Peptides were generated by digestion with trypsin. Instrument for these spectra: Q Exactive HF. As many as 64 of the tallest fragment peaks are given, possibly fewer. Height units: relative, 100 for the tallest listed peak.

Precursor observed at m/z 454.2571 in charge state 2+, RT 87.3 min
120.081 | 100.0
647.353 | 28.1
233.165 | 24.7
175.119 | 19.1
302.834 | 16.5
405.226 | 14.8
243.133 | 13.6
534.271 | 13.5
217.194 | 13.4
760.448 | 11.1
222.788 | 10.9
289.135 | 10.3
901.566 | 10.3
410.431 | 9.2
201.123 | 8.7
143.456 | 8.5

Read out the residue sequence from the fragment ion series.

The neutral mass calculated from the precursor m/z 454.2571 and charge 2+ is 906.500 Da.

Reading from the C-terminal end, the y series starts at water plus a proton (19.018):
y1 175.119: +156.101 = R
y3 405.226: +230.107 = a gap that fits E + T, or M + V (order open)
y4 534.271: +129.045 = E
y5 647.353: +113.082 = L/I
y6 760.448: +113.095 = L/I
Difference between MH+ and the last y ion: 147.06 = F

These steps get as far as FLLE<230.107>R, leaving the gaps open. L stands for leucine or isoleucine, which have the same mass.

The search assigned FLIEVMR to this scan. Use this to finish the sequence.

VM weighs 230.109, for the gap of 230.107.
Calculated mass 906.500 Da; observed 906.500 Da.

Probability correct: 99%
Peak labels: 120.081 [F immonium], 647.353 [y5], 233.165 [a2], 175.119 [y1], 405.226 [y3], 243.133 [int. IE], 534.271 [y4], 760.448 [y6], 289.135 [y2-NH3]